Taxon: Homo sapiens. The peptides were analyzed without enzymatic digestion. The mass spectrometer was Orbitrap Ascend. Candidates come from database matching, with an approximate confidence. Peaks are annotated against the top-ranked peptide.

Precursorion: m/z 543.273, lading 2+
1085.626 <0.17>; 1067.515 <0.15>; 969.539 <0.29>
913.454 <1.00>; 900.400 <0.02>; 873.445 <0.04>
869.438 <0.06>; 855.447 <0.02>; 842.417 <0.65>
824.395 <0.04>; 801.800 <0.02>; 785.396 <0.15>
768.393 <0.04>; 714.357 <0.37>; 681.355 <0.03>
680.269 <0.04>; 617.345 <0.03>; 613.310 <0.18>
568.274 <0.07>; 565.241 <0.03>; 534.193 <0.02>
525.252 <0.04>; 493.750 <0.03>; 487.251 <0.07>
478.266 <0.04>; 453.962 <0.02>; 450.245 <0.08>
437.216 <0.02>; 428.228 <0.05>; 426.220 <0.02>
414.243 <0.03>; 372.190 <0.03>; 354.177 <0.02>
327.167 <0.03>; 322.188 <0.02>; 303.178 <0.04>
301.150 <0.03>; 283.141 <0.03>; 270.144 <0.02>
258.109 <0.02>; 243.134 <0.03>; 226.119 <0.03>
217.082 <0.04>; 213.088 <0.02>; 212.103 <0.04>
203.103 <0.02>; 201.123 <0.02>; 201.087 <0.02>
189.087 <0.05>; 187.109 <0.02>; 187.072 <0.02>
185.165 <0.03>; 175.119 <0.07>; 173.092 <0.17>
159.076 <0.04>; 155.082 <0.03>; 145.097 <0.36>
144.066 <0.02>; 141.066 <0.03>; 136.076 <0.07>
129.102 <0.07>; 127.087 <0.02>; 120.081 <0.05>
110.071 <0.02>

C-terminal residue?
Arginine (R)

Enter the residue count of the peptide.
It contains 10 residues.

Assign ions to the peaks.
175.12 [y1 +R], 303.18 [y2 +Q], 450.25 [y3 +F], 613.31 [y4 +Y], 714.36 [y5 +T], 785.40 [y6 +A], 842.42 [y7 +G], 913.45 [y8 +A], 173.09 [b2 +TA], 301.15 [b4 +AG], 372.19 [b5 +A], 155.08 [b2-H2O], 226.12 [b3-H2O], 283.14 [b4-H2O], 354.18 [b5-H2O], 145.10 [a2], 120.08 [imm(F)], 136.08 [imm(Y)]

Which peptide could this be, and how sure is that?
TAAGATYFQR
How sure: 99%

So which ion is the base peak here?
The peak at m/z 913.454 comes from y8, that is, the last 8 residues (AGATYFQR), charge 1+.